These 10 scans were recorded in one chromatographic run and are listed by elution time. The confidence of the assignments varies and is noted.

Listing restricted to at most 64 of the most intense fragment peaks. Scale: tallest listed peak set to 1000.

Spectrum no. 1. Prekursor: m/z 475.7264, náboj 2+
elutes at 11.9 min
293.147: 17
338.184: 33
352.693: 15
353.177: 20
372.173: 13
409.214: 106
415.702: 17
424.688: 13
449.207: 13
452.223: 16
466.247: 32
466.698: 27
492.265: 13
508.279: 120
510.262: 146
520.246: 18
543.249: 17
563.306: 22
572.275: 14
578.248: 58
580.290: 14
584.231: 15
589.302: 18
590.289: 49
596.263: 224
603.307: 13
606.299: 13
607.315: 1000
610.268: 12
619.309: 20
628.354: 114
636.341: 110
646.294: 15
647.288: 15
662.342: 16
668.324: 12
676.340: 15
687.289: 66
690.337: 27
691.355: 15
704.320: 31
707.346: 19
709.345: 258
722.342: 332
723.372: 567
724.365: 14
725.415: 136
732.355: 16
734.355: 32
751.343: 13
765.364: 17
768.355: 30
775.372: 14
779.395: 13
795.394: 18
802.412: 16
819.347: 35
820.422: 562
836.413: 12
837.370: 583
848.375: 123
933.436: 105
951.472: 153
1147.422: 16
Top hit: LDDPTYAR [95%]
Fragment ions:
293.147: 17 unassigned
338.184: 33 unassigned
352.693: 15 unassigned
353.177: 20 unassigned
372.173: 13 unassigned
409.214: 106 y3
415.702: 17 unassigned
424.688: 13 unassigned
449.207: 13 unassigned
452.223: 16 unassigned
466.247: 32 unassigned
466.698: 27 unassigned
492.265: 13 unassigned
508.279: 120 unassigned
510.262: 146 y4
520.246: 18 unassigned
543.249: 17 unassigned
563.306: 22 unassigned
572.275: 14 unassigned
578.248: 58 unassigned
580.290: 14 unassigned
584.231: 15 unassigned
589.302: 18 y5-H2O
590.289: 49 y5-NH3
596.263: 224 unassigned
603.307: 13 unassigned
606.299: 13 unassigned
607.315: 1000 y5
610.268: 12 unassigned
619.309: 20 unassigned
628.354: 114 unassigned
636.341: 110 unassigned
646.294: 15 unassigned
647.288: 15 unassigned
662.342: 16 unassigned
668.324: 12 unassigned
676.340: 15 unassigned
687.289: 66 b6-H2O
690.337: 27 unassigned
691.355: 15 unassigned
704.320: 31 unassigned
707.346: 19 unassigned
709.345: 258 unassigned
722.342: 332 y6
723.372: 567 unassigned
724.365: 14 unassigned
725.415: 136 unassigned
732.355: 16 unassigned
734.355: 32 unassigned
751.343: 13 unassigned
765.364: 17 unassigned
768.355: 30 unassigned
775.372: 14 unassigned
779.395: 13 unassigned
795.394: 18 unassigned
802.412: 16 unassigned
819.347: 35 y7-H2O
820.422: 562 unassigned
836.413: 12 unassigned
837.370: 583 y7
848.375: 123 unassigned
933.436: 105 unassigned
951.472: 153 unassigned
1147.422: 16 unassigned

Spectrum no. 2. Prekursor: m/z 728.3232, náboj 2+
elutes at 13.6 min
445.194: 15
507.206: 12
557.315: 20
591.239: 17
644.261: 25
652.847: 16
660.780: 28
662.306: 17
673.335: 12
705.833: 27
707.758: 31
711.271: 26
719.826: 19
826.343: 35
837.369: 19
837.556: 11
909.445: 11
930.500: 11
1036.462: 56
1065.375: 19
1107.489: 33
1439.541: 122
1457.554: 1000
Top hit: GYQASTWTADNNK [85%]; else anything else [15%]
Fragment ions:
445.194: 15 unassigned
507.206: 12 unassigned
557.315: 20 unassigned
591.239: 17 b6-NH3
644.261: 25 unassigned
652.847: 16 unassigned
660.780: 28 unassigned
662.306: 17 y6
673.335: 12 unassigned
705.833: 27 unassigned
707.758: 31 unassigned
711.271: 26 unassigned
719.826: 19 prec-NH3^2+
826.343: 35 unassigned
837.369: 19 unassigned
837.556: 11 unassigned
909.445: 11 unassigned
930.500: 11 unassigned
1036.462: 56 y9
1065.375: 19 unassigned
1107.489: 33 y10
1439.541: 122 unassigned
1457.554: 1000 unassigned

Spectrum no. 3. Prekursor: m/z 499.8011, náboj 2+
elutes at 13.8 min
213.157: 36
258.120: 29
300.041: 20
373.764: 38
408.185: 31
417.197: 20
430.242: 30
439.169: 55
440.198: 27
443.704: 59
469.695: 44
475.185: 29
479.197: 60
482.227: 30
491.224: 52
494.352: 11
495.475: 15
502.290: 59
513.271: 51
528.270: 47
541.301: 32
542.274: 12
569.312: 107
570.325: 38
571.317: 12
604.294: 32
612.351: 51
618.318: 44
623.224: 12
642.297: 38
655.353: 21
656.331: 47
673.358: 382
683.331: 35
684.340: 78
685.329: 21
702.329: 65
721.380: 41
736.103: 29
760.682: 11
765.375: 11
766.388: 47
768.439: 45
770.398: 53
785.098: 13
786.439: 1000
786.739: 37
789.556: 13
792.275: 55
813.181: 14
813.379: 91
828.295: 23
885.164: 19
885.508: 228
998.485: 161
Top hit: IVLGNGQAVK [85%]; else anything else [15%]
Fragment ions:
213.157: 36 b2
258.120: 29 unassigned
300.041: 20 unassigned
373.764: 38 unassigned
408.185: 31 unassigned
417.197: 20 unassigned
430.242: 30 unassigned
439.169: 55 unassigned
440.198: 27 unassigned
443.704: 59 unassigned
469.695: 44 unassigned
475.185: 29 unassigned
479.197: 60 unassigned
482.227: 30 unassigned
491.224: 52 unassigned
494.352: 11 unassigned
495.475: 15 unassigned
502.290: 59 y5
513.271: 51 unassigned
528.270: 47 unassigned
541.301: 32 unassigned
542.274: 12 unassigned
569.312: 107 unassigned
570.325: 38 unassigned
571.317: 12 unassigned
604.294: 32 unassigned
612.351: 51 unassigned
618.318: 44 unassigned
623.224: 12 unassigned
642.297: 38 unassigned
655.353: 21 unassigned
656.331: 47 y7-NH3
673.358: 382 y7
683.331: 35 unassigned
684.340: 78 unassigned
685.329: 21 unassigned
702.329: 65 unassigned
721.380: 41 unassigned
736.103: 29 unassigned
760.682: 11 unassigned
765.375: 11 unassigned
766.388: 47 unassigned
768.439: 45 unassigned
770.398: 53 unassigned
785.098: 13 unassigned
786.439: 1000 y8
786.739: 37 unassigned
789.556: 13 unassigned
792.275: 55 unassigned
813.181: 14 unassigned
813.379: 91 unassigned
828.295: 23 unassigned
885.164: 19 unassigned
885.508: 228 y9
998.485: 161 unassigned

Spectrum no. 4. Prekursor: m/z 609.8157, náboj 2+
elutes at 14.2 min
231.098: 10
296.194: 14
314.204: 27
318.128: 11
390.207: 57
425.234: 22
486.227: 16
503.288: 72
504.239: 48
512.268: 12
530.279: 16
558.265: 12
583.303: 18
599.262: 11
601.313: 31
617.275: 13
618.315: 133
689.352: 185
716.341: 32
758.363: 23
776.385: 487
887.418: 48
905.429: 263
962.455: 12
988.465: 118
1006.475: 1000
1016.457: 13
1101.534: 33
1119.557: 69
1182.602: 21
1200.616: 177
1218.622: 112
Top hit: LVTELDQMAAK [65%]; else anything else [35%]
Fragment ions:
231.098: 10 internal TE
296.194: 14 b3-H2O
314.204: 27 b3
318.128: 11 unassigned
390.207: 57 unassigned
425.234: 22 b4-H2O
486.227: 16 unassigned
503.288: 72 unassigned
504.239: 48 unassigned
512.268: 12 unassigned
530.279: 16 unassigned
558.265: 12 unassigned
583.303: 18 unassigned
599.262: 11 unassigned
601.313: 31 prec-NH3^2+
617.275: 13 unassigned
618.315: 133 unassigned
689.352: 185 unassigned
716.341: 32 unassigned
758.363: 23 unassigned
776.385: 487 y7
887.418: 48 y8-H2O
905.429: 263 y8
962.455: 12 unassigned
988.465: 118 y9-H2O
1006.475: 1000 y9
1016.457: 13 unassigned
1101.534: 33 unassigned
1119.557: 69 unassigned
1182.602: 21 unassigned
1200.616: 177 unassigned
1218.622: 112 unassigned

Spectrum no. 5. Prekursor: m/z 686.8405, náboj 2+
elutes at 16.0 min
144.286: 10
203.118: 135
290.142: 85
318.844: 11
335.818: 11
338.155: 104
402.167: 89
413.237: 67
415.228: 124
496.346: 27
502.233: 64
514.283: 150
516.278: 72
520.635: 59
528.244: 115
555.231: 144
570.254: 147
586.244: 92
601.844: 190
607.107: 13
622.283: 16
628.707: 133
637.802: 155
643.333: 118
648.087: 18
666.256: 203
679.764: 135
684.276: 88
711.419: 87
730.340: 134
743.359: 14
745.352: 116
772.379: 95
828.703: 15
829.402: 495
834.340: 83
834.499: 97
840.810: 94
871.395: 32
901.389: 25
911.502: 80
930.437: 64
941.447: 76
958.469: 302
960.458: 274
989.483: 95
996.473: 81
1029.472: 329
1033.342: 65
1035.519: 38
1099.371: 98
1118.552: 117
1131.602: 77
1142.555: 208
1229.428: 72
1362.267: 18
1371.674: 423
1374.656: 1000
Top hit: unknown

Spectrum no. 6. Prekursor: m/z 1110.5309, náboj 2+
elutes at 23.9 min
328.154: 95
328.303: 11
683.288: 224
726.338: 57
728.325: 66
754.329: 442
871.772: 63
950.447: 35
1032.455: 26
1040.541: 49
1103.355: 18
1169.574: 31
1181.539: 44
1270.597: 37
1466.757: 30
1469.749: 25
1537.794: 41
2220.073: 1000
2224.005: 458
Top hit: MGEDLHALWGAAVAGKHDEGR [60%]; else anything else [40%]
Fragment ions:
328.154: 95 unassigned
328.303: 11 unassigned
683.288: 224 b6
726.338: 57 unassigned
728.325: 66 unassigned
754.329: 442 b7
871.772: 63 unassigned
950.447: 35 unassigned
1032.455: 26 unassigned
1040.541: 49 unassigned
1103.355: 18 unassigned
1169.574: 31 unassigned
1181.539: 44 b11
1270.597: 37 unassigned
1466.757: 30 y14
1469.749: 25 unassigned
1537.794: 41 y15
2220.073: 1000 prec
2224.005: 458 unassigned

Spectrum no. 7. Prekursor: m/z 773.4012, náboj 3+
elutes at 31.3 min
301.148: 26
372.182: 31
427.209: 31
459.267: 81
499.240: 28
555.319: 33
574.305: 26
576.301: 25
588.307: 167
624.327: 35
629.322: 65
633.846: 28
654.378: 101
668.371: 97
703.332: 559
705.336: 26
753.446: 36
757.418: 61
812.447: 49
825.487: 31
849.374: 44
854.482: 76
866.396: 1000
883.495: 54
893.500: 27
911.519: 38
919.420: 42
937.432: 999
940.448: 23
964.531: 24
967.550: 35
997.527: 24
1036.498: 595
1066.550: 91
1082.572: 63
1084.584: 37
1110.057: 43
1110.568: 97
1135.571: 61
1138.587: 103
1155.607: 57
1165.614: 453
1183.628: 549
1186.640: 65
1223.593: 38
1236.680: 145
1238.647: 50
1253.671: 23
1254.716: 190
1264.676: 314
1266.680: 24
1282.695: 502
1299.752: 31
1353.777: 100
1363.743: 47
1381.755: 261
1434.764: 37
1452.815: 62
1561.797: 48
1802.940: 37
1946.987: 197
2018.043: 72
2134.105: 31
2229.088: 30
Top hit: none found

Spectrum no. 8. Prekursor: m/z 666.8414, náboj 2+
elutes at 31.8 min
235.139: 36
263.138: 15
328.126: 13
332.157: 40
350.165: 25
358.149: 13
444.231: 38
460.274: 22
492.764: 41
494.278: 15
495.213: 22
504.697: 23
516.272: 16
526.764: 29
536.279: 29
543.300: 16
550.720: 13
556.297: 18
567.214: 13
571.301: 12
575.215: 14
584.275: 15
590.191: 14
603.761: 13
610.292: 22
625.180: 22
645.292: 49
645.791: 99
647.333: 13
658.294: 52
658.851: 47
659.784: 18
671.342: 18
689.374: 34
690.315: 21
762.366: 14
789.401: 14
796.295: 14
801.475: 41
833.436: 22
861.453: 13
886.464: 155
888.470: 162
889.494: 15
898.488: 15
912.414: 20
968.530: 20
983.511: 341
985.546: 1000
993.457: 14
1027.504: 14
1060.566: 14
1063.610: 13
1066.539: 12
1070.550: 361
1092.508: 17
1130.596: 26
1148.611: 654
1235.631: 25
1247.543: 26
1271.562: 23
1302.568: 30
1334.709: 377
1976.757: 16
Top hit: YVSPPVLDEWK [65%]; else anything else [35%]
Fragment ions:
235.139: 36 a2
263.138: 15 b2
328.126: 13 unassigned
332.157: 40 b3-H2O
350.165: 25 b3
358.149: 13 unassigned
444.231: 38 y3-H2O
460.274: 22 unassigned
492.764: 41 unassigned
494.278: 15 unassigned
495.213: 22 unassigned
504.697: 23 unassigned
516.272: 16 unassigned
526.764: 29 y9-H2O^2+
536.279: 29 unassigned
543.300: 16 unassigned
550.720: 13 unassigned
556.297: 18 unassigned
567.214: 13 unassigned
571.301: 12 unassigned
575.215: 14 unassigned
584.275: 15 unassigned
590.191: 14 unassigned
603.761: 13 unassigned
610.292: 22 unassigned
625.180: 22 unassigned
645.292: 49 unassigned
645.791: 99 unassigned
647.333: 13 unassigned
658.294: 52 unassigned
658.851: 47 unassigned
659.784: 18 unassigned
671.342: 18 unassigned
689.374: 34 unassigned
690.315: 21 unassigned
762.366: 14 unassigned
789.401: 14 y6
796.295: 14 unassigned
801.475: 41 unassigned
833.436: 22 unassigned
861.453: 13 unassigned
886.464: 155 y7
888.470: 162 unassigned
889.494: 15 unassigned
898.488: 15 unassigned
912.414: 20 unassigned
968.530: 20 unassigned
983.511: 341 y8
985.546: 1000 unassigned
993.457: 14 unassigned
1027.504: 14 unassigned
1060.566: 14 unassigned
1063.610: 13 unassigned
1066.539: 12 unassigned
1070.550: 361 y9
1092.508: 17 unassigned
1130.596: 26 unassigned
1148.611: 654 unassigned
1235.631: 25 unassigned
1247.543: 26 unassigned
1271.562: 23 unassigned
1302.568: 30 unassigned
1334.709: 377 unassigned
1976.757: 16 unassigned

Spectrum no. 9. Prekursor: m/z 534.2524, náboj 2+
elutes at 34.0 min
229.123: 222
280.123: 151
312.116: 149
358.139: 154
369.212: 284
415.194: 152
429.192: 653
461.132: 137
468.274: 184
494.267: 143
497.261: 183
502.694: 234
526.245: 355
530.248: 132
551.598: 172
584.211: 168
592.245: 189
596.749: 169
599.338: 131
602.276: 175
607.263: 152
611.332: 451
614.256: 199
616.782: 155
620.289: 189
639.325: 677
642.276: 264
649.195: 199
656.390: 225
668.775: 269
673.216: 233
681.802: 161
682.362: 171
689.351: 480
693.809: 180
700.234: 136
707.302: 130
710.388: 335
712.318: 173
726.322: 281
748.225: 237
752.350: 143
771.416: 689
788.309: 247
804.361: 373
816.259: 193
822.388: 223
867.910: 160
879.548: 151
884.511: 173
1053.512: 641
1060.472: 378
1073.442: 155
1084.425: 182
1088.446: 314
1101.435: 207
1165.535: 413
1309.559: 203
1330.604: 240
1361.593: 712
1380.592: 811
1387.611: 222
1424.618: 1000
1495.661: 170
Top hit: no confident match

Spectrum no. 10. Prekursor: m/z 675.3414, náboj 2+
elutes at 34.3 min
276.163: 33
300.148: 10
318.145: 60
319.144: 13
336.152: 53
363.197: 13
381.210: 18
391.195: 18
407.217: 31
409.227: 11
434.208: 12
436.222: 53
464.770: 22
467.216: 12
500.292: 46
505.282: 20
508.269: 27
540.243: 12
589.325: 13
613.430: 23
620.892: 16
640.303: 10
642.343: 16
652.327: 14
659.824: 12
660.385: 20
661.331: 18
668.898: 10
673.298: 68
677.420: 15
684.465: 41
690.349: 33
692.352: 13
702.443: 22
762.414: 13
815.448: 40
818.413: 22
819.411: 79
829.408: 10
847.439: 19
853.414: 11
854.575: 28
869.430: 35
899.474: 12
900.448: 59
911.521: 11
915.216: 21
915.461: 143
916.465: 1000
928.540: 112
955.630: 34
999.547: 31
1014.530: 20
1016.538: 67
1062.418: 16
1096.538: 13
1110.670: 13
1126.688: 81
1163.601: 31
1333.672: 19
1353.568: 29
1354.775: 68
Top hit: no confident match

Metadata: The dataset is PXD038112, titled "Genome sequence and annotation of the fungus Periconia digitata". Organism(s): Periconia digitata. Mycelium ground in liquid nitrogen, sequential Tris/NaCl/urea/guanidine extraction, reduction, alkylation, trypsin digestion, C18 cleanup; nanoUHPLC timsTOF Pro PASEF DDA, Aurora C18 column, 57 min gradient. Sample details: strain: Y3 (CNCM I-4278); material: mycelium. Enzymatic digestion was performed using trypsin. Spectra were acquired on timsTOF Pro.